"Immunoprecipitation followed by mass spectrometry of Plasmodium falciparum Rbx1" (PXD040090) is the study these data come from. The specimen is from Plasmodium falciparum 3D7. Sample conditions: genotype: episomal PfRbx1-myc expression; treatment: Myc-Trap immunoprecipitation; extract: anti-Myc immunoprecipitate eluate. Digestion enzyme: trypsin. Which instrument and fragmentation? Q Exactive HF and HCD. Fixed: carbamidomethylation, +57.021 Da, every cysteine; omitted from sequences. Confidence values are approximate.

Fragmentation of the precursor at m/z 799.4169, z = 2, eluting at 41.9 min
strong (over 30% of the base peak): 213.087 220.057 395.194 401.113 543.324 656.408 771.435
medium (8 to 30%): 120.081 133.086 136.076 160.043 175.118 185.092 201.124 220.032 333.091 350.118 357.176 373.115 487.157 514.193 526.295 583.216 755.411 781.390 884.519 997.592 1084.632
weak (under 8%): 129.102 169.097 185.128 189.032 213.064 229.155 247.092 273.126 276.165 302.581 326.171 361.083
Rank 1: (fo)-CPDLSLIDLPGITR [good, 90%]
Modified residues: formylation on the N-terminus | Elemental formula: C69H116N18O23S | From protein: Dynamin-like protein (PF3D7_1145400, Q8IHR4) | Protein positions: 133-146 | Organism: Plasmodium falciparum | Observed mass: 1596.819 Da | Residues whose order the peaks leave open: P2-D3, P10-I12
Peaks accounted for:
* 175.118 = y1
* 185.092 = int. PD-CO
* 189.032 = b1
* 201.124 = int. LS
* 213.087 = int. PD
* 276.165 = y2
* 326.171 = int. PDL
* 373.115 = a3
* 401.113 = b3
* 514.193 = b4
* 526.295 = y5-NH3
* 543.324 = y5
* 583.216 = b5-H2O
* 656.408 = y6
* 771.435 = y7
* 884.519 = y8
* 997.592 = y9
* 1084.632 = y10